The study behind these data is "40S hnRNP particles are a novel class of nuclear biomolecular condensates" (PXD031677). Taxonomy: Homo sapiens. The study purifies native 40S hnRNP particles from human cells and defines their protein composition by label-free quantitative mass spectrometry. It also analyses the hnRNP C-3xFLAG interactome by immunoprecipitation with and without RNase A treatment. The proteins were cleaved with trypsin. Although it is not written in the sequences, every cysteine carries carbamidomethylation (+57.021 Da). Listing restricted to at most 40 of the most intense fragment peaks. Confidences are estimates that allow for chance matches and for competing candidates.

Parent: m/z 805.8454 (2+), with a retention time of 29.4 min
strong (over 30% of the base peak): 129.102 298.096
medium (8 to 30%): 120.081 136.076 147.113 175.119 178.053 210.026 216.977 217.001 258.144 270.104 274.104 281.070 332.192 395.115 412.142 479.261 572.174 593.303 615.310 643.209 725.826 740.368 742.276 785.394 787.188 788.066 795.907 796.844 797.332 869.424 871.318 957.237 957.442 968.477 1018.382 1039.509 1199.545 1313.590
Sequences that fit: {"CHNCAVEFNFGQK": "very high, 99%"}
Molecular formula: C68H99N21O21S2
Calculated mass: 1609.6766 Da
Precursor error: -0.2 ppm
Explained intensity: 71%
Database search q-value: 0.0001
Source protein: Heterogeneous nuclear ribonucleoprotein U (HNRNPU, Q00839)
Location: 450-462
Peak annotations: 120.081 (imm F) | 129.102 (y1-H2O) | 147.113 (y1) | 258.144 (y2-NH3) | 270.104 (a2) | 298.096 (b2) | 332.192 (y3) | 395.115 (b3-NH3) | 412.142 (b3) | 479.261 (y4) | 572.174 (b4) | 593.303 (y5) | 643.209 (b5) | 725.826 (y12^2) | 740.368 (y6) | 742.276 (b6) | 796.844 (precursor-H2O^2) | 797.332 (precursor-NH3^2) | 869.424 (y7) | 871.318 (b7) | 968.477 (y8) | 1018.382 (b8) | 1039.509 (y9) | 1199.545 (y10) | 1313.590 (y11)